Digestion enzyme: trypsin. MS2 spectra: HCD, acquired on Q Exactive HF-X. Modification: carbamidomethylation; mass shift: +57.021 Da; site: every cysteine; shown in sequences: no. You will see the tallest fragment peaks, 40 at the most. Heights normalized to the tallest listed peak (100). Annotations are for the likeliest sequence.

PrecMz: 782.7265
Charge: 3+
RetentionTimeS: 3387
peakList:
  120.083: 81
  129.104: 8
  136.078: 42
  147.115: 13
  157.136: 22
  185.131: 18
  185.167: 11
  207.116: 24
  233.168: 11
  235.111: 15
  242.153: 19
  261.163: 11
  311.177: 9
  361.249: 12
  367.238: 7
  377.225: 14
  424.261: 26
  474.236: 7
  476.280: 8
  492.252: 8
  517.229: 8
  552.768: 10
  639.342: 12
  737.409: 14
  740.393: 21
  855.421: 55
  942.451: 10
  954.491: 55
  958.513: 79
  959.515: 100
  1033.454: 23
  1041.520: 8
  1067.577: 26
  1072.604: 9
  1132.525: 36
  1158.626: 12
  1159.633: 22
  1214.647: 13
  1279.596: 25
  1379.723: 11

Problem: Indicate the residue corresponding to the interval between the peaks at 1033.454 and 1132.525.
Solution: Taking the difference yields 99.071, in agreement with valine (V), residue mass 99.068.

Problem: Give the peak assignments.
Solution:
  147.115 y1
  361.249 y3
  476.280 y4
  639.342 y5
  740.393 y6
  855.421 y7
  954.491 y8
  1067.577 y9
  1214.647 y10
  235.111 b2
  1033.454 b9
  517.229 b9++
  1132.525 b10
  1279.596 b11
  129.104 y1-H2O
  207.116 a2
  233.168 int(FL-CO)
  261.163 int(FL)
  120.083 immonium F
  136.078 immonium Y

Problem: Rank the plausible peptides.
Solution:
1. AYALTHTDCVFLVDTYDTLK - 99%
Probably mixed in: ALGYSIPTWQDALK (2+, m/z 781.93): b2 185.131, b3 242.153, b5 492.252, y8 958.513, y10 1158.626